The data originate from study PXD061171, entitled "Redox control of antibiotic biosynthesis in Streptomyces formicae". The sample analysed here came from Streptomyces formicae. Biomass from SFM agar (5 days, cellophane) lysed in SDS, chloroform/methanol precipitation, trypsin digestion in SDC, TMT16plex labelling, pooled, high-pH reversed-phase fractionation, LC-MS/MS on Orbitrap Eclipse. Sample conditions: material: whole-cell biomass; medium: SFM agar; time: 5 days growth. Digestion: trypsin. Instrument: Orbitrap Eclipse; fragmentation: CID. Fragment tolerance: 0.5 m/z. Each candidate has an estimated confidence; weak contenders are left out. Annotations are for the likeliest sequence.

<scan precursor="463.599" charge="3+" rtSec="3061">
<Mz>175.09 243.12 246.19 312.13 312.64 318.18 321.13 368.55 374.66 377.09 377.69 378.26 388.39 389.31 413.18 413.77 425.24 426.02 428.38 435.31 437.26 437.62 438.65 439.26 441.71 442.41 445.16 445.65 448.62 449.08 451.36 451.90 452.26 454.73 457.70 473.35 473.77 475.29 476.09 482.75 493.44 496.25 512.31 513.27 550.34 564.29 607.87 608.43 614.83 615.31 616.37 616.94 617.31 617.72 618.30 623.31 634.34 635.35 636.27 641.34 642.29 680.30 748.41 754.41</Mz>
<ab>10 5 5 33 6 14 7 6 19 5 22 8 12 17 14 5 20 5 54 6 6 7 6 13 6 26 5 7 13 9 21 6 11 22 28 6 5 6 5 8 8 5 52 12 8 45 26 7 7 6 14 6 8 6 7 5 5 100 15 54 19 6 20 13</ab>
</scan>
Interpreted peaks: 175.09 is y1 | 312.13 is y2 | 425.24 is y3 | 512.31 is y4 | 641.34 is y5 | 321.13 is y5++ | 754.41 is y6 | 377.69 is y6++ | 413.18 is y7++ | 448.62 is y8++ | 564.29 is b3 | 635.35 is b4 | 748.41 is b5 | 374.66 is b5++ | 439.26 is b6++ | 482.75 is b7++ | 607.87 is b9++ | 623.31 is y5-H2O | 475.29 is b2-H2O | 457.70 is parent-H2O+++ | 513.27 is y4 M+1 | 636.27 is b4 M+1 | 642.29 is y5 M+1
Suggested sequence: (+304.21)-STAALESLHR (99%)
Mods: a TMTpro tag on the N-terminus
Chemical formula: C53[13C]7H102N16[15N]2O19
Share of listed intensity explained: 59%
Bonds covered: 8 of 9
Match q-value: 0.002
From protein: Uncharacterized protein (KY5_4996, A0A291QEV6)
Location: 283-292
Taxon: Streptomyces formicae
Precursor neutral mass: 1387.775 Da
Peptide ends: one end was not made by the enzyme
Residues whose order the peaks leave open: S1-T2